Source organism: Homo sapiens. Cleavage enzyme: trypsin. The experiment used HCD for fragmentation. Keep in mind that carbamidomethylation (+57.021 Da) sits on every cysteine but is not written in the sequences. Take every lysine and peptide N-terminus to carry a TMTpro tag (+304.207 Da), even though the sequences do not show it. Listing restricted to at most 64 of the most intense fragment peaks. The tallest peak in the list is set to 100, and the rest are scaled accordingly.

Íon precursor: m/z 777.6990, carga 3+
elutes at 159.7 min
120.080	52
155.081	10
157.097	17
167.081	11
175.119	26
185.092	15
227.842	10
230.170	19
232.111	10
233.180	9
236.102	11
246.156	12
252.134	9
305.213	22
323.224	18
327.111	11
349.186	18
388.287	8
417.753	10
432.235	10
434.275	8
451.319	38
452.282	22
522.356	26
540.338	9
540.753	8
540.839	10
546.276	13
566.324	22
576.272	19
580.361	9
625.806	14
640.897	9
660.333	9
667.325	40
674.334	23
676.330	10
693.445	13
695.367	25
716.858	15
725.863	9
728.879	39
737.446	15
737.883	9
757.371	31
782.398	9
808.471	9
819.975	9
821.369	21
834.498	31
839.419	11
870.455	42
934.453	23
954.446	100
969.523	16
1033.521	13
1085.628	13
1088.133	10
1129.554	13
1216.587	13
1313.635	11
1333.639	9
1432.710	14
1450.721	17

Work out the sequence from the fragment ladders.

The precursor ion (m/z 777.6990, charge 3+) has a neutral mass of 2330.075 Da.

Series: y; read from: C-terminus; start: water plus a proton (19.018):
y1 175.119: +156.101 = R
y2 246.156: +71.037 = A
y3 432.235: +186.079 = W
y4 546.276: +114.041 = N
y5 674.334: +128.058 = Q
y6 821.369: +147.035 = M(+15.99)
y7 934.453: +113.084 = L/I
y8 1033.521: +99.068 = V
From the final y ion to the full peptide (MH+): 1297.56 = residues not identified by this step

Stepping through the b ions from the N-terminus, beginning from a proton (1.007):
b1 452.282: +451.275 = F with the terminal +304.21
b2 566.324: +114.042 = N
b3 695.367: +129.043 = E
b4 782.398: +87.031 = S
b5 839.419: +57.021 = G
b6 954.446: +115.027 = D

b 954.446 plus y 1033.521 differs from the neutral mass plus two protons by 344.12 = residues not identified by this step

From these steps alone: FNESGD(344.12 Da)VLM(ox)QNWAR. L = Leu or Ile.

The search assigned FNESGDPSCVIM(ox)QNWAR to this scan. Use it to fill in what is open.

PSC(cam) accounts for the 344.12 gap (calc. 344.115).
Whole peptide: calculated 2330.074 Da, measured 2330.075.

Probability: 0.99
Matched peaks:
y(1): 175.119
y(2): 246.156
y(3): 432.235
y(4): 546.276
y(5): 674.334
y(6): 821.369
y(7): 934.453
y(8): 1033.521
b(1): 452.282
b(2): 566.324
b(3): 695.367
b(4): 782.398
b(5): 839.419
b(6): 954.446
y(6)-64: 757.371
y(7)-64: 870.455
y(8)-64: 969.523
y(9)-64: 1129.554
y(10)-64: 1216.587
y(11)-64: 1313.635
imm(F): 120.080
tag ion: 305.213